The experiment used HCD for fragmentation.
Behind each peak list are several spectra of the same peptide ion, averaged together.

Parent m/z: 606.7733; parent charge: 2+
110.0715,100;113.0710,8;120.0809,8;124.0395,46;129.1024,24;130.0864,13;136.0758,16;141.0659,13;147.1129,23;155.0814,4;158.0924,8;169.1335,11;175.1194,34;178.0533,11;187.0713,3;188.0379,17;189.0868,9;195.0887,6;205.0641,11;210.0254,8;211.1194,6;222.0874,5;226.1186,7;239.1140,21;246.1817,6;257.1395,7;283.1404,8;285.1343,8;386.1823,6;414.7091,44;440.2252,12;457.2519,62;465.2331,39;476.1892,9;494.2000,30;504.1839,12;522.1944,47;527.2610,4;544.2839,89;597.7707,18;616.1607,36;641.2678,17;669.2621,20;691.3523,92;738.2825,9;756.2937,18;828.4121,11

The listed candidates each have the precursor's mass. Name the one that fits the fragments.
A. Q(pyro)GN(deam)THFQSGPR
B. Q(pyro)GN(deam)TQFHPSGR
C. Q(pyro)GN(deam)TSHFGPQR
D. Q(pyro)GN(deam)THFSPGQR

Answer: D

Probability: 0.99
Ions assigned: Imm-H = 110.0715, Imm-F = 120.0809, a2 = 141.0659, PG internal = 155.0814, y1-NH3 = 158.0924, y1 = 175.1194, TH-CO internal = 211.1194, TH internal = 239.1140, HF-CO internal = 257.1395, PGQ internal = 283.1404, HF internal = 285.1343, THF internal = 386.1823, y7++ = 414.7091, y4-NH3 = 440.2252, y4 = 457.2519, y8++ = 465.2331, a5 = 494.2000, b5-H2O = 504.1839, b5 = 522.1944, y5-NH3 = 527.2610, y5 = 544.2839, precursor-H2O++ = 597.7707, a6 = 641.2678, b6 = 669.2621, y6 = 691.3523, b7-H2O = 738.2825, b7 = 756.2937, y7 = 828.4121